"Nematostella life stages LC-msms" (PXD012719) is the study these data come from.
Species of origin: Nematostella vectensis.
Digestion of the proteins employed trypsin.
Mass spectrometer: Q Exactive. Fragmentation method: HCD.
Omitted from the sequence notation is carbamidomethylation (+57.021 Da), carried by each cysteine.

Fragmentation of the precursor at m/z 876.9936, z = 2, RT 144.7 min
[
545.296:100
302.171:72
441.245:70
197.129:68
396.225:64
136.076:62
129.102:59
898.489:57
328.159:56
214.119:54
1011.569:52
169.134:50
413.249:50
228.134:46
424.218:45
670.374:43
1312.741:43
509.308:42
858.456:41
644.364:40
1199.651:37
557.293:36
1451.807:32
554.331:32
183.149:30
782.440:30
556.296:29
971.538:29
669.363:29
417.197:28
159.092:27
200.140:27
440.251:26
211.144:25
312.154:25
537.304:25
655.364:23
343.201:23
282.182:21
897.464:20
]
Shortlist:
  GGVNIIDLLDVVKDPVS 0.99
PTMs: none; Bonds covered: 11 of 16; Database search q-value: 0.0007; Species: Nematostella vectensis; Observed mass: 1751.973 Da; Peptide ends: one end was not made by the enzyme; Order not shown by the fragments: G1-V3, D10-V11, P15-S17
Peak identities:
545.296  y5
302.171  y3
441.245  b5
197.129  int(PV)
328.159  b4
214.119  b3
169.134  int(PV-CO)
413.249  a5
228.134  int(NI)
424.218  b5-NH3
1312.741  y12
858.456  y8
644.364  y6
1199.651  y11
1451.807  b14
554.331  b6
782.440  b8
971.538  y9
669.363  b7
417.197  y4
200.140  int(NI-CO)
440.251  int(VKDP)
312.154  int(DPV)
537.304  b6-NH3